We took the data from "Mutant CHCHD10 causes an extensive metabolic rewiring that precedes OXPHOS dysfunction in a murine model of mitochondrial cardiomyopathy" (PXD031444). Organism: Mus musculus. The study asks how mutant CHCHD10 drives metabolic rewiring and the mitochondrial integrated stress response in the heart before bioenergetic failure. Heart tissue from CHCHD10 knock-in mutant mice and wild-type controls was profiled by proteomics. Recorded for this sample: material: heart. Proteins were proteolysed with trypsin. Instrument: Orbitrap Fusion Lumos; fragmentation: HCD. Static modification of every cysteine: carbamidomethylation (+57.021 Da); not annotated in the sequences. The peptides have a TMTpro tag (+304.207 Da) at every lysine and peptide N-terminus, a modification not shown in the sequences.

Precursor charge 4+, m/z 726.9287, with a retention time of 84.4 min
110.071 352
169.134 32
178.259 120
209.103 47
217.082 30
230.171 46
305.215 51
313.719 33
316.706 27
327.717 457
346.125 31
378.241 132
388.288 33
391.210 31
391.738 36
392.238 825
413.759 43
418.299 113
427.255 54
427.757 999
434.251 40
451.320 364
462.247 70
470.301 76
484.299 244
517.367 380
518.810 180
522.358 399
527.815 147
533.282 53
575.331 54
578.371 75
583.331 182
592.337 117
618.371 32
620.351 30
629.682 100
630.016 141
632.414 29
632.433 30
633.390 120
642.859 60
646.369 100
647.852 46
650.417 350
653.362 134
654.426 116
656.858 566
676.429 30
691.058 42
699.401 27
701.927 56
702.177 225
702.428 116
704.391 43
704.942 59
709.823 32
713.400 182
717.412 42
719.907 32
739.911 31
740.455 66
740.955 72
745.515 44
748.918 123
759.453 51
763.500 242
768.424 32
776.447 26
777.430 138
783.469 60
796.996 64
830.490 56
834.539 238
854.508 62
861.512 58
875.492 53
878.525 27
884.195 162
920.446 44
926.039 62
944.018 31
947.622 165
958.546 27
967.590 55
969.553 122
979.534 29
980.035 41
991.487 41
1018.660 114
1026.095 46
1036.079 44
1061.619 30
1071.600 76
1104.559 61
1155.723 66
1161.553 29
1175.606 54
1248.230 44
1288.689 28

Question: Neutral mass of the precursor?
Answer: Neutral mass: 2903.686 Da; formula: (m/z − 1.00728) × 4.

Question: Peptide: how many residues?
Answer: Residue count: 22.

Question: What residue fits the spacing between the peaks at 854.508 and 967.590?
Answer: Taking the difference yields 113.082, in agreement with leucine or isoleucine (L/I), residue mass 113.084.

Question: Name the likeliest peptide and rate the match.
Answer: LVHEALSEELAGPVHALAIQAK
Estimated confidence: 99%
Alternative assignments: none found

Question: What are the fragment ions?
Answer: b5(2+) = 427.757, b4(2+) = 392.238, b9(2+) = 656.858, b3(2+) = 327.717, y2 = 522.358, b2 = 517.367, y1 = 451.320, immonium H = 110.071, y3 = 650.417, b6(2+) = 484.299, y4 = 763.500, y5 = 834.539, b10(2+) = 713.400, b8-H2O(2+) = 583.331, b7-H2O(2+) = 518.810, y6 = 947.622, b7(2+) = 527.815, b15(3+) M+1 = 630.016, b12(2+) = 777.430, b16(3+) = 653.362, b11(2+) = 748.918, y16(2+) = 969.553, y3-NH3 = 633.390, b8(2+) = 592.337, b3 = 654.426, y7 = 1018.660, b1 = 418.299, b15(3+) = 629.682, b18(2+) = 1071.600, y12(2+) M+1 = 740.955, y8 = 1155.723, y12(2+) = 740.455, y13(2+) = 796.996, y15(2+) = 926.039, b5 = 854.508, b4 = 783.469, y14(2+) = 861.512, b6 = 967.590, b14(2+) = 875.492, cleaved tag = 305.215, int HA = 209.103, b9-H2O(2+) = 647.852, y17(2+) = 1026.095, b17(2+) = 1036.079, b10-H2O(2+) = 704.391, b17(3+) = 691.058, b16(2+) M+1 = 980.035, b12-H2O(2+) = 768.424, int SEE = 346.125, b15(2+) = 944.018, int GPVH = 391.210, b11-H2O(2+) = 739.911, int SE = 217.082, y10(2+) = 676.429, y18(2+) = 1061.619, b16(2+) = 979.534

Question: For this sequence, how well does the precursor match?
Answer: That is an error of +4.4 ppm, since the calculated m/z is 726.9255.

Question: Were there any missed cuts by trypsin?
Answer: None were missed.

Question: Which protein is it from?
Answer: BolA-like protein 1 (Bola1, Q9D8S9), residues 88 to 109.

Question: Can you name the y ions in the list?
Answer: y1, y2, y3, y4, y5, y6, y7, y8, y10, y12, y13, y14, y15, y16, y17 and y18.